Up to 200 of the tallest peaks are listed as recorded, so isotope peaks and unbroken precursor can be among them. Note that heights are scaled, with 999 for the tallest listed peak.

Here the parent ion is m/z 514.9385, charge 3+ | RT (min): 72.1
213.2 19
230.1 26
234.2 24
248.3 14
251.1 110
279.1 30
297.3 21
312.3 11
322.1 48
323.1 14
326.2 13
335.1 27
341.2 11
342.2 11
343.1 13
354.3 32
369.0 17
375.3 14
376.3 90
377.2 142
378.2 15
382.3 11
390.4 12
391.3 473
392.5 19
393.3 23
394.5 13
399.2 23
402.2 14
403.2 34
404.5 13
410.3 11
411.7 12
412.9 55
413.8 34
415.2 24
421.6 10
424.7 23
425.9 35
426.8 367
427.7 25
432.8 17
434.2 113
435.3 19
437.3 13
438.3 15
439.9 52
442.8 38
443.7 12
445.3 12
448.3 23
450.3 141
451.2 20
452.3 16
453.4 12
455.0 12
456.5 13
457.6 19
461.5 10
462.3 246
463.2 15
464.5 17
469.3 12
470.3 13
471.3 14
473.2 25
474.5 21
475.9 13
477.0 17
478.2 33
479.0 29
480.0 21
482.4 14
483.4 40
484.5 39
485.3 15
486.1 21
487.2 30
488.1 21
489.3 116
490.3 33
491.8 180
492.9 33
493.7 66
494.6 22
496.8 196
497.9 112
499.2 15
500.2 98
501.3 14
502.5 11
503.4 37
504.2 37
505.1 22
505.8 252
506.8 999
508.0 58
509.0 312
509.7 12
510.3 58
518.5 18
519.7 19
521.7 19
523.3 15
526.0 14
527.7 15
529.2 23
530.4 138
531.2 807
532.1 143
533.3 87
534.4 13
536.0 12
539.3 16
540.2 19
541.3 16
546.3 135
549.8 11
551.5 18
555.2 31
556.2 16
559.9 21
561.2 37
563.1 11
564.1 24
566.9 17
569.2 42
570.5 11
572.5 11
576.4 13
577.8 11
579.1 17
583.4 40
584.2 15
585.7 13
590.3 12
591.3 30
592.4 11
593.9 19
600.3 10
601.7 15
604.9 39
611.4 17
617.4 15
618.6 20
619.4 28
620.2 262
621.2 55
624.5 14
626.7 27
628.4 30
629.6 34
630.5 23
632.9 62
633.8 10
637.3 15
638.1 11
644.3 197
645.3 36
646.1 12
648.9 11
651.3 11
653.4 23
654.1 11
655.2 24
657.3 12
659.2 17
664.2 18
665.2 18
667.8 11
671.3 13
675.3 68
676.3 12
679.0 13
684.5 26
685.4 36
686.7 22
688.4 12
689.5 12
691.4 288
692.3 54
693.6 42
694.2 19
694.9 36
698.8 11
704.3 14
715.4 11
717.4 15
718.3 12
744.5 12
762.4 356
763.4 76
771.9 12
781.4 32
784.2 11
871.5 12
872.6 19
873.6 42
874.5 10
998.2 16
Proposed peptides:
#1 [+229.1629]-WDLHAASVVC[+57.0215]R [very high]
PTMs: a TMT 6/10/11-plex tag on the N-terminus and carbamidomethylation on C10
Chemical formula: C65[13C]4H108N19[15N]O18S
Calculated monoisotopic mass: 1541.7976 Da
Mass error: -2.5 ppm
Matched intensity: 55%
Bonds covered: 8 of 10
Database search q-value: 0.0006
Protein: Lysyl oxidase homolog 3 (LOXL3, P58215)
Organism: Homo sapiens
Observed mass: 1541.794 Da
Order taken from the database: W1-D2, C10-R11
Fragment assignments:
mz,ion
506.8,y9(2+)
531.2,b2
391.3,b4(2+)
426.8,b5(2+)
762.4,y7
509.0,prec-H2O(3+)
691.4,y6
620.2,y5
505.8,b7(2+)
462.3,b6(2+)
644.3,b3
496.8,b7-H2O(2+)
532.1,b2 13C
450.3,y8(2+)
546.3,b8-H2O(2+)
434.2,y3
533.3,y4
621.2,y5 13C
692.3,y6 13C
645.3,b3 13C
781.4,b4
335.1,y2
435.3,y3 13C
534.4,y4 13C

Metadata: Species sampled: Homo sapiens. The digest was prepared with trypsin. These are CID spectra acquired on Orbitrap Fusion. MS2 resolution: low (0.5 m/z tolerance).